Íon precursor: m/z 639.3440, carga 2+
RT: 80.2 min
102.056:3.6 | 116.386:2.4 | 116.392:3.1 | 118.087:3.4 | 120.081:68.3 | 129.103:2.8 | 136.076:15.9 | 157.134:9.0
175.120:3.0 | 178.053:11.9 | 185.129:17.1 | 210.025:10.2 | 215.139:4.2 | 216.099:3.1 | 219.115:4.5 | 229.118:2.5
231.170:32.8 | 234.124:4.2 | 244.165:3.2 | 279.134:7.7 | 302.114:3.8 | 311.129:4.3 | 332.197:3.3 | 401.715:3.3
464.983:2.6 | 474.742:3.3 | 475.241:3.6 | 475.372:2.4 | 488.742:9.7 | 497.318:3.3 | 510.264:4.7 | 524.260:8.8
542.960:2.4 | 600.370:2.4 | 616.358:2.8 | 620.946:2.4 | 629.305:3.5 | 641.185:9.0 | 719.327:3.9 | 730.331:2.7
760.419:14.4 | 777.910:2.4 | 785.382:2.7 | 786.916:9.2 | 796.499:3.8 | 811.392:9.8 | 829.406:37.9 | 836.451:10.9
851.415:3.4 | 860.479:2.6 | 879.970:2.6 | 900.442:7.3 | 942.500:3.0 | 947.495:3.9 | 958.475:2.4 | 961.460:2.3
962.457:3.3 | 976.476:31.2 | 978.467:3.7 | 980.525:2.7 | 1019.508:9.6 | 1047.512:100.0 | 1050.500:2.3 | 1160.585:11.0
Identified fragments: [(118.087, "y1"), (231.170, "y2"), (730.331, "b6"), (829.406, "b7"), (976.476, "b8"), (488.742, "b8²⁺"), (1047.512, "b9"), (524.260, "b9²⁺"), (1160.585, "b10"), (811.392, "b7-H2O"), (958.475, "b8-H2O"), (102.056, "a1"), (215.139, "a2"), (157.134, "AL-CO internal"), (185.129, "AL internal"), (219.115, "FA internal"), (229.118, "LD internal"), (332.197, "FAL internal"), (120.081, "imm F")]
Candidates:
  ELDRDTVFALV, probability 95%
Modifications: none; Chemical formula: C57H92N14O19; Calculated monoisotopic mass: 1276.6663 Da; Error: +5.6 ppm; Bond coverage: 5 of 10; Source protein: Alpha-1-antitrypsin (SERPINA1, P01009); Residues: 199-209; Protein's organism: Homo sapiens; Precursor neutral mass: 1276.673 Da; Peptide ends: one end was not made by the enzyme

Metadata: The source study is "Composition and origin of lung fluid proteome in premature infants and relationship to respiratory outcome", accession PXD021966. Organism of origin: Homo sapiens. Peptides were produced with trypsin as the protease. Mass spectrometer Q Exactive, fragmentation HCD.